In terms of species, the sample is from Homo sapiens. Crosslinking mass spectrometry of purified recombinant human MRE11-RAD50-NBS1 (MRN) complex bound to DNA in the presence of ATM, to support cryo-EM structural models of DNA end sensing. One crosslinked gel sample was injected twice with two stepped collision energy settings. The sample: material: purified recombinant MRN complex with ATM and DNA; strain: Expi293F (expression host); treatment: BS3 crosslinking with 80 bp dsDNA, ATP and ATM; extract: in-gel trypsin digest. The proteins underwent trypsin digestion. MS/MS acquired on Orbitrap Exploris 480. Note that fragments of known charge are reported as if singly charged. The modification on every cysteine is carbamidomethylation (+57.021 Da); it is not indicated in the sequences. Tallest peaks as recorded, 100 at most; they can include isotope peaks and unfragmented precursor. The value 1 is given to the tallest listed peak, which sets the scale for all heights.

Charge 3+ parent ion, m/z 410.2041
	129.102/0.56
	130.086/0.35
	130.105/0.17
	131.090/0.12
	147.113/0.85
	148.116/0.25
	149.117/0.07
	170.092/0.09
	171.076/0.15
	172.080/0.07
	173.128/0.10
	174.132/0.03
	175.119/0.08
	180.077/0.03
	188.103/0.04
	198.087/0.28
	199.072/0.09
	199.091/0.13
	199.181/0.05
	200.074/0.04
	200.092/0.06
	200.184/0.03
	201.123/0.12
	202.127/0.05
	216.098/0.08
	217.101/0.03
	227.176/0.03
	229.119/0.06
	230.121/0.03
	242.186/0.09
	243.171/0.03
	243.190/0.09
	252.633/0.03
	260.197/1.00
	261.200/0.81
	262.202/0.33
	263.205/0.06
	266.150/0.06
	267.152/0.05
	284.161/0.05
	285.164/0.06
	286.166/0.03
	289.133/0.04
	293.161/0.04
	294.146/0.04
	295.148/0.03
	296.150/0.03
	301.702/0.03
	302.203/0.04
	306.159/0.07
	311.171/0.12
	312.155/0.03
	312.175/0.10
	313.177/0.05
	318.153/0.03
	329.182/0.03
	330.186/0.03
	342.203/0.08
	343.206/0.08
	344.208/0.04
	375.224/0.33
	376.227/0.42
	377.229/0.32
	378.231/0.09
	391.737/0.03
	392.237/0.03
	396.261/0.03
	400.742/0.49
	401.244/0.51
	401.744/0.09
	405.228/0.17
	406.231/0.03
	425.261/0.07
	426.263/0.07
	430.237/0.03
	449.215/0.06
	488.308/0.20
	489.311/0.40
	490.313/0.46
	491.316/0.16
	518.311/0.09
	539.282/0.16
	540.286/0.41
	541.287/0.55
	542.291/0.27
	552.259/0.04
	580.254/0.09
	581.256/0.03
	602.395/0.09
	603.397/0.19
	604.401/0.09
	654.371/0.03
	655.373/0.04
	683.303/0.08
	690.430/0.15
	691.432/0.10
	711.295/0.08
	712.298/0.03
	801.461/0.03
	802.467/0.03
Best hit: YREMMIVMR
Match probability: 0.90
PTMs: none
Elemental formula: C52H89N15O13S3
Calculated monoisotopic mass: 1227.5926 Da
Precursor mass error: -1.8 ppm
Cleavages seen: 6 of 8
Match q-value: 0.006
Residues whose order the peaks leave open: Y1-E3
Interpreted peaks: 175.119 is y1+, 289.133 is y2-NH3+, 306.159 is y2+, 405.228 is y3+, 406.231 is y3+ isotope, 449.215 is b3+, 518.311 is y4+, 552.259 is a4+, 580.254 is b4+, 581.256 is b4+ isotope, 683.303 is a5+, 711.295 is b5+, 712.298 is b5+ isotope